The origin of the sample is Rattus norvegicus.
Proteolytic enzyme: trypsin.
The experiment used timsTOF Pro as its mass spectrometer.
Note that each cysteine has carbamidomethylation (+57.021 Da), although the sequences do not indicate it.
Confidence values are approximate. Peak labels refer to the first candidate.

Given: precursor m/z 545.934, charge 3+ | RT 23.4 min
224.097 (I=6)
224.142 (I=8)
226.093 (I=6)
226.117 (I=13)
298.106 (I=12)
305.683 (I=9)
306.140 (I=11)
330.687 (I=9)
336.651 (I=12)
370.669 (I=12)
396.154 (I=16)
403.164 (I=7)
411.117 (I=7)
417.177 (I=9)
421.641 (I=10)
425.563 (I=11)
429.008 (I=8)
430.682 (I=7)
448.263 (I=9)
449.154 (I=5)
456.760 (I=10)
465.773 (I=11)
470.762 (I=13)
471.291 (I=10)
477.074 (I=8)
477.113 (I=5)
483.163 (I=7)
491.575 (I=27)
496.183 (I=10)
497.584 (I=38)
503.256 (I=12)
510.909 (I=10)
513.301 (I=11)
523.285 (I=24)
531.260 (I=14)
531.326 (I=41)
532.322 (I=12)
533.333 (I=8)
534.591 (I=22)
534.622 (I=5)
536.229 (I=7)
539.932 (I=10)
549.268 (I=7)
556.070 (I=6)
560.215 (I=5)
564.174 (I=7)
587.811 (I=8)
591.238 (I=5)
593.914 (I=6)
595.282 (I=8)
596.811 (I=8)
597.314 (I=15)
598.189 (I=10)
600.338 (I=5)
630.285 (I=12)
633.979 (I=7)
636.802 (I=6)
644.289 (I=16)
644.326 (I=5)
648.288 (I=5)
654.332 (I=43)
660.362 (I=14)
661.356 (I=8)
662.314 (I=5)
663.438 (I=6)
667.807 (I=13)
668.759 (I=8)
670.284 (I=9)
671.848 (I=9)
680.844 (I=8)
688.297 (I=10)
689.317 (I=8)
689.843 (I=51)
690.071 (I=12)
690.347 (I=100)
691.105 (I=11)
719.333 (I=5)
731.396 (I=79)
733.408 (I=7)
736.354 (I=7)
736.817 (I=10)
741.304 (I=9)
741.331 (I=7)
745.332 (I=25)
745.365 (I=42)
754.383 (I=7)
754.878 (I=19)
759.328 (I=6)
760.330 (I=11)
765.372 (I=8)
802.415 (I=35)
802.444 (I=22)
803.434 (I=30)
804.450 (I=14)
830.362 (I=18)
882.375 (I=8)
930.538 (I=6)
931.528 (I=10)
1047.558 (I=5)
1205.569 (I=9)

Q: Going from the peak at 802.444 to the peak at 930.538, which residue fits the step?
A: The match is lysine (K): gap 128.094, residue mass 128.095.

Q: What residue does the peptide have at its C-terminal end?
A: It is arginine (R).

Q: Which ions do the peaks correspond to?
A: 330.687 [y(5)²⁺]; 456.760 [y(8)-H2O²⁺]; 465.773 [y(8)²⁺]; 523.285 [y(9)²⁺]; 531.326 [y(4)]; 539.932 [p-H2O³⁺]; 587.811 [y(10)-H2O²⁺]; 591.238 [b(5)]; 596.811 [y(10)²⁺]; 654.332 [y(11)²⁺]; 660.362 [y(5)]; 680.844 [y(12)-H2O²⁺]; 689.843 [y(12)²⁺]; 731.396 [y(6)]; 745.365 [y(13)-NH3²⁺]; 802.444 [y(7)]; 930.538 [y(8)]

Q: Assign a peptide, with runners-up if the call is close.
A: [+42.0106]-SQADFDKAAEEVKR (99%)

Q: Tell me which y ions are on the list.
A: y4, y5, y6, y7, y8, y9, y10, y11 and y12.